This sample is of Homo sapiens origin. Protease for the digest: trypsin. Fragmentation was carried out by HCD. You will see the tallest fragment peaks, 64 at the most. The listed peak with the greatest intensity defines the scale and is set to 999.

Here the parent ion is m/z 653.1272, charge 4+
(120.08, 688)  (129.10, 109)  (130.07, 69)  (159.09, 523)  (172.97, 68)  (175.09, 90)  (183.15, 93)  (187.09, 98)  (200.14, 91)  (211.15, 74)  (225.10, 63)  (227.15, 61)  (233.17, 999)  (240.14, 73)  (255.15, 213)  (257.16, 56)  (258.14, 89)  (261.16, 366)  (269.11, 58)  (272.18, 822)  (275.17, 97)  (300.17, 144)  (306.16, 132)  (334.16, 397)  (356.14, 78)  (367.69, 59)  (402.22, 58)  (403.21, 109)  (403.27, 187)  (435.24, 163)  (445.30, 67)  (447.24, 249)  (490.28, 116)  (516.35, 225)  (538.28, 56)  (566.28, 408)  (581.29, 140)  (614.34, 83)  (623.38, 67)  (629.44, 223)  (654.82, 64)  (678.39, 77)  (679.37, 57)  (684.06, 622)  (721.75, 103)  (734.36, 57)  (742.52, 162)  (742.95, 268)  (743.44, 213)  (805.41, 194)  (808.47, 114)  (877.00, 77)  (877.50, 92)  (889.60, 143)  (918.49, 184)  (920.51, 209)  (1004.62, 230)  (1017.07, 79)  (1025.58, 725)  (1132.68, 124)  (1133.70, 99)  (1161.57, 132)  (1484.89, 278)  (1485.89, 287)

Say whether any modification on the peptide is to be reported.
No, none to report.

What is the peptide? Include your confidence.
IFWIPLSHMPAALQDFLLLKQK
Confidence: 99%

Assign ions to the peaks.
120.08 [imm F], 129.10 [y1-18], 159.09 [imm W], 183.15 [internal IP-28], 211.15 [internal IP], 225.10 [internal SH], 233.17 [a2], 240.14 [internal PAA], 257.16 [y2-18], 258.14 [y2-17], 261.16 [b2], 269.11 [internal HM], 272.18 [internal WI-28], 275.17 [y2], 300.17 [internal WI], 306.16 [internal FW-28], 334.16 [internal FW], 356.14 [internal SHM], 403.27 [y3], 435.24 [internal PLSH], 445.30 [y7(2+)], 447.24 [b3], 516.35 [y4], 566.28 [internal PLSHM], 623.38 [y10(2+)], 629.44 [y5], 684.06 [y18(3+)], 721.75 [y19(3+)], 742.52 [y6], 742.95 [y13(2+)], 808.47 [y14(2+)], 877.00 [y15(2+)], 877.50 [y15(2+) M+1], 889.60 [y7], 920.51 [y16(2+)], 1004.62 [y8], 1017.07 [y18-17(2+)], 1025.58 [y18(2+)], 1132.68 [y9], 1484.89 [y13], 1485.89 [y13 M+1]